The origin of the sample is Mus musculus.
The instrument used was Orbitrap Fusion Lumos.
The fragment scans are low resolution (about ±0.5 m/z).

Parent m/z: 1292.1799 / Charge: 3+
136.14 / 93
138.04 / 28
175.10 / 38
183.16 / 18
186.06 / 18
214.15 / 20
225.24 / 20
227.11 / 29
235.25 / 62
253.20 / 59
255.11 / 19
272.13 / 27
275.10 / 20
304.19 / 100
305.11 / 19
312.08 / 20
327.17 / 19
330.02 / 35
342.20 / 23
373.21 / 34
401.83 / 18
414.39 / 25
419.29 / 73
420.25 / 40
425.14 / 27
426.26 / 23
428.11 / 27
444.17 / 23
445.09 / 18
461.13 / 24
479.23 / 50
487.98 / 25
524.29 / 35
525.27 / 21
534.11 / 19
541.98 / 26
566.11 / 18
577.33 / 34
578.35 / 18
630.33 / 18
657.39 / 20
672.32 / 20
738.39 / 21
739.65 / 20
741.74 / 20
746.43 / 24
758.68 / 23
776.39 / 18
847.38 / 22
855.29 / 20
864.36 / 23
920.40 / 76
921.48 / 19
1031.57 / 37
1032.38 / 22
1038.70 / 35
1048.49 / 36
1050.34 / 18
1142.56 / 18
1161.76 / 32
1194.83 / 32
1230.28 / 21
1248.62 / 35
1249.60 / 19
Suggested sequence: no confident match
Observed mass: 3873.518 Da